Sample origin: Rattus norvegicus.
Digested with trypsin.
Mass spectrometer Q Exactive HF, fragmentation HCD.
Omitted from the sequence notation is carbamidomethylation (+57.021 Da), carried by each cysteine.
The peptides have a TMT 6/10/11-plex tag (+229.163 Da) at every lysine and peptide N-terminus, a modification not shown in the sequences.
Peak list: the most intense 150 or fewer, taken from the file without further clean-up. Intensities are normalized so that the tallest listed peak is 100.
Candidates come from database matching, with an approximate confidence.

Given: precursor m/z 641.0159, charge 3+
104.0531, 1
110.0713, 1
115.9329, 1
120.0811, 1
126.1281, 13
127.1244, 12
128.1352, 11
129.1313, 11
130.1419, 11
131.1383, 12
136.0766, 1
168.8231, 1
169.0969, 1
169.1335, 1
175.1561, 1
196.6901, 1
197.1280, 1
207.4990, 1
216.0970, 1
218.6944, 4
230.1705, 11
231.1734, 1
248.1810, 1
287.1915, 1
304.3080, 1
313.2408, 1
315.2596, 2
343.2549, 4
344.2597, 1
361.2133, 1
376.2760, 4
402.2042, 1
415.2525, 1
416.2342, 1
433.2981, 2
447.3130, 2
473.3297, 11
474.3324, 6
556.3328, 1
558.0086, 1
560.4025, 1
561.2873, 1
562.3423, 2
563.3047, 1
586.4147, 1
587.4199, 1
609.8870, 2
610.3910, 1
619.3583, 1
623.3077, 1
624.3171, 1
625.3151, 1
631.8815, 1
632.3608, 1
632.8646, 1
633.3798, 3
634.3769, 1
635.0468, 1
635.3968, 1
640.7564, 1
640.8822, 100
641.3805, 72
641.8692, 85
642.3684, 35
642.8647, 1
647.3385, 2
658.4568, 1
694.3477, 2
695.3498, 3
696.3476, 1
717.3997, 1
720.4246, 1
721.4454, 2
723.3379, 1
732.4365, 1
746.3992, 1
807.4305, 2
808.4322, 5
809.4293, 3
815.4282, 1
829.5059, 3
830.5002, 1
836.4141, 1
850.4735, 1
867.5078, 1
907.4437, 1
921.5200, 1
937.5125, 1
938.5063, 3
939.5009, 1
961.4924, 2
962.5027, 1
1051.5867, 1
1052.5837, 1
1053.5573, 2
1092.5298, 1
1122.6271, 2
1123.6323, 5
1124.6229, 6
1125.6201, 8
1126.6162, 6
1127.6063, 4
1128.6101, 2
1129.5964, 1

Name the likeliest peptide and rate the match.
{"GVTCVSQMPVAEGK": 0.99}

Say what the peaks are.
126.1281,reporter ion
131.1383,reporter ion
127.1244,reporter ion
128.1352,reporter ion
130.1419,reporter ion
230.1705,whole tag
129.1313,reporter ion
376.2760,y1
829.5059,y6
633.3798,y4
961.4924,b7
647.3385,b4
433.2981,y2
562.3423,y3
231.1734,whole tag+i
746.3992,b5
962.5027,b7+i
732.4365,y5
1092.5298,b8
415.2525,y6^2
104.0531,imm(M)
287.1915,b1
815.4282,b6-H2O

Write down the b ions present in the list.
b1, b4, b5, b7 and b8.

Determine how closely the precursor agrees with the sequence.
The calculated m/z is 641.0144, so the error is +2.3 ppm.

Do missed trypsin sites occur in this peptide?
No missed cleavages.